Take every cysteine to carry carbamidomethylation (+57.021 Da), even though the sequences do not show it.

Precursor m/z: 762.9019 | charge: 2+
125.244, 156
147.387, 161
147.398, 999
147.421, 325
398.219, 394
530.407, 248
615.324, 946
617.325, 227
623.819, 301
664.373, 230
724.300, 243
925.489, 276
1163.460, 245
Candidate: LFHTTPNVPHYAK [0.90]
Mods: none | Elemental formula: C72H105N19O18 | Calculated mass: 1523.7885 Da
Matched peaks: b3 at 398.219, y5 at 615.324, y11-H2O^2 at 623.819, y8 at 925.489

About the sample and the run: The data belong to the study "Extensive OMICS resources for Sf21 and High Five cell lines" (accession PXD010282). Organisms in this study: Spodoptera frugiperda and Trichoplusia ni. Experimental condition: strain: High Five; material: cells; extract: tryptic peptides, high pH reversed-phase prefractionated; method: MaxQuant Andromeda peak list, HCD FTMS. The enzyme used for digestion was trypsin. The software merged each recognised isotope cluster into one peak at charge 1.